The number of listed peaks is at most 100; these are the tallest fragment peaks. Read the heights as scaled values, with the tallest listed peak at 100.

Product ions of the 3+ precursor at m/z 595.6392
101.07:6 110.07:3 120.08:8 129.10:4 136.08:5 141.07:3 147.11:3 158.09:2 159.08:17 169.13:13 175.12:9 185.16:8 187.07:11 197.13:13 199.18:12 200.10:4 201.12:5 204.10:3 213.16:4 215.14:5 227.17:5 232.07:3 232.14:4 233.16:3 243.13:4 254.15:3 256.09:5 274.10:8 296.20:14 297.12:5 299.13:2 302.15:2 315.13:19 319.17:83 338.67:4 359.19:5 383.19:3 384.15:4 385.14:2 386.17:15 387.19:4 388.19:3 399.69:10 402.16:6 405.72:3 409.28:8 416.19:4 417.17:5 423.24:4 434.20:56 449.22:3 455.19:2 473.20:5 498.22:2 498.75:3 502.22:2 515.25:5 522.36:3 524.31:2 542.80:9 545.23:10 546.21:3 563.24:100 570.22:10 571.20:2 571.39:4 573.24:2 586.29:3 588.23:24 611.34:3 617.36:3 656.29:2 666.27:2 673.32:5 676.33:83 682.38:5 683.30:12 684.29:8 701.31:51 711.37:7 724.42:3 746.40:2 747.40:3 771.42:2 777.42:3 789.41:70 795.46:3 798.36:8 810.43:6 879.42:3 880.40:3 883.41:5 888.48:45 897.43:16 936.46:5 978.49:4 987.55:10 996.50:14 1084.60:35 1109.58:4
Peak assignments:
ion	m/z
y1+ +R	175.12
y2+ +G	232.14
y3+ +S	319.17
y4+ +N(+0.98)	434.20
y5+ +E	563.24
y6+ +I	676.33
y6++	338.67
y7+ +L	789.41
y8+ +V	888.48
y9+ +V	987.55
y10+ +P	1084.60
y10++	542.80
b2+ +DA	187.07
b3+ +Q	315.13
b4+ +A	386.17
b5+ +S	473.20
b6+ +D	588.23
b7+ +I	701.31
b8+ +P	798.36
b9+ +V	897.43
b10+ +V	996.50
b11+ +L	1109.58
y1-NH3+	158.09
y3-NH3+	302.15
y4-H2O+	416.19
y4-NH3+	417.17
y5-H2O+	545.23
y5-NH3+	546.21
b3-H2O+	297.12
b5-H2O+	455.19
b6-H2O+	570.22
b6-NH3+	571.20
b7-H2O+	683.30
b7-NH3+	684.29
b9-H2O+	879.42
b9-NH3+	880.40
b10-H2O+	978.49
a2+	159.08
a7+	673.32
PV-CO internal	169.13
VL-CO internal	185.16
PV internal	197.13
LI-CO internal	199.18
AQ internal	200.10
VL internal	213.16
IE-CO internal	215.14
LI internal	227.17
IE internal	243.13
ASD-H2O internal	256.09
ASD internal	274.10
PVV internal	296.20
ASDI internal	387.19
QASD internal	402.16
IPVV internal	409.28
PVVLI internal	522.36
Imm-Q	101.07
What it could be:
  DAQASDIPVVLIEN(+0.98)SGR (99%)
PTMs: deamidation on N14
Elemental formula: C75H125N21O29
Calculated monoisotopic mass: 1783.8952 Da
Explained intensity: 85%
Cleavages seen: 15 of 16
Taxon: Pisum sativum
Measured neutral mass: 1783.896 Da
Residues the ladder does not order: D1-A2

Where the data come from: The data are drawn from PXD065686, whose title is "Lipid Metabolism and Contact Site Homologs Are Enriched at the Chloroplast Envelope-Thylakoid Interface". The sample originates from Lathyrus oleraceus. The sample: material: chloroplast membrane fraction; extract: sucrose gradient membrane fraction, in-gel tryptic digest. Digestion enzyme: trypsin. Data acquired on Orbitrap Eclipse.